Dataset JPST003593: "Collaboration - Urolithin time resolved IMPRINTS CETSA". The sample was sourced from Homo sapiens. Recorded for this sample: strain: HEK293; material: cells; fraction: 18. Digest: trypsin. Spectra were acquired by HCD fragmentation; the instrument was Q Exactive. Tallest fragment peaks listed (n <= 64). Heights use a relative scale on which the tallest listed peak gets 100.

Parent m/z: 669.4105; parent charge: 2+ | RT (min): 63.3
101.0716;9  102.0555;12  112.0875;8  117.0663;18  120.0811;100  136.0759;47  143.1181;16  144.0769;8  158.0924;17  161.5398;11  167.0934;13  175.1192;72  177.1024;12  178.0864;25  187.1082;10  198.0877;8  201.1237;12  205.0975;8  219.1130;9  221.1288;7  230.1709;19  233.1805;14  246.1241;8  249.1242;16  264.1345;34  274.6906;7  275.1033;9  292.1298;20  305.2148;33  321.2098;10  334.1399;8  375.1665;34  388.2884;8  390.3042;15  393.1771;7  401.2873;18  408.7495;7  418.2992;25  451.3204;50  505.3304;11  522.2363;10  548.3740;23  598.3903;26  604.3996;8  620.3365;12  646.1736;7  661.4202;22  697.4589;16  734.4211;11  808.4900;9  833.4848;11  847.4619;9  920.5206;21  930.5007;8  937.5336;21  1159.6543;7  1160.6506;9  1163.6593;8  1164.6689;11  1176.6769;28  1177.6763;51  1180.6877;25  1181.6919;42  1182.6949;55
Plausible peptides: {"[+304.2071]-LSVGFELLR": "almost certain"}
Mods: a TMTpro tag on the N-terminus
Formula: C56[13C]7H105N13[15N]2O16
Share of listed intensity explained: 34%
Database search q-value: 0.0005
Protein: G patch domain-containing protein 1 (GPATCH1, Q9BRR8)
Position in protein: 153-161
Protein's organism: Homo sapiens
Neutral mass: 1336.806 Da
Ion assignments: {"immonium E": 102.0555, "immonium R-NH3": 112.0875, "immonium F": 120.0811, "y1-NH3": 158.0924, "y1": 175.1192, "tag ion": 305.2148, "GFE internal": 334.1399, "a1": 390.3042, "y3": 401.2873, "b1": 418.2992, "b2": 505.3304, "b3": 604.3996, "b4": 661.4202, "y6": 734.4211, "b5": 808.4900, "y7": 833.4848, "y8": 920.5206, "b6": 937.5336}